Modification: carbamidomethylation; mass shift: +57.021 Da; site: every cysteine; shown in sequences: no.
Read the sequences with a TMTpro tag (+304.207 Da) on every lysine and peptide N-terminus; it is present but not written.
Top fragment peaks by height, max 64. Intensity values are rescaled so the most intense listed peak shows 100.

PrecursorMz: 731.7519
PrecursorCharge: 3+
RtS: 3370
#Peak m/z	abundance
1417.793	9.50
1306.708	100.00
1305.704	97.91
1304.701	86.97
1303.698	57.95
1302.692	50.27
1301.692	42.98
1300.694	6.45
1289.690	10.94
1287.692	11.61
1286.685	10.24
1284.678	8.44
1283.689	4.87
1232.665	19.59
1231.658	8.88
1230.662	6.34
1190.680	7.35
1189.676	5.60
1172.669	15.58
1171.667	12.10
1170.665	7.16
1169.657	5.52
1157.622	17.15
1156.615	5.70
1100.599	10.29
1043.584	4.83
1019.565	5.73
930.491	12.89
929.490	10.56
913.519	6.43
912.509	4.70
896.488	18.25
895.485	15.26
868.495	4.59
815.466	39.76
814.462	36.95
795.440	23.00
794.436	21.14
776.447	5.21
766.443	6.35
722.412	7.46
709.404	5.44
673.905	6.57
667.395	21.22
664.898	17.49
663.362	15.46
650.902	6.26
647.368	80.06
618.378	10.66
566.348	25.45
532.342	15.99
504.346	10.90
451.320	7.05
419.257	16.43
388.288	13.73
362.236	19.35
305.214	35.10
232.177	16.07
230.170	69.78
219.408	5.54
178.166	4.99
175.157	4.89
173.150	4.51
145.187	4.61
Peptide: GVSDLPGLTDTEKPR 60%
Observed mass: 2192.234 Da
Fragment annotation:
305.214: tag ion
362.236: b1
663.362: b4
1417.793: y10
709.404: y10++
776.447: b5
912.509: b7-H2O

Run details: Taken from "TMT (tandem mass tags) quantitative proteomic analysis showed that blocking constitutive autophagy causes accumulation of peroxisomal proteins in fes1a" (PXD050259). The sample analysed here came from Arabidopsis thaliana. Sample conditions: material: seedlings; medium: MS solid medium. Enzyme: trypsin. Fragmentation was carried out by HCD, with Q Exactive HF as the instrument.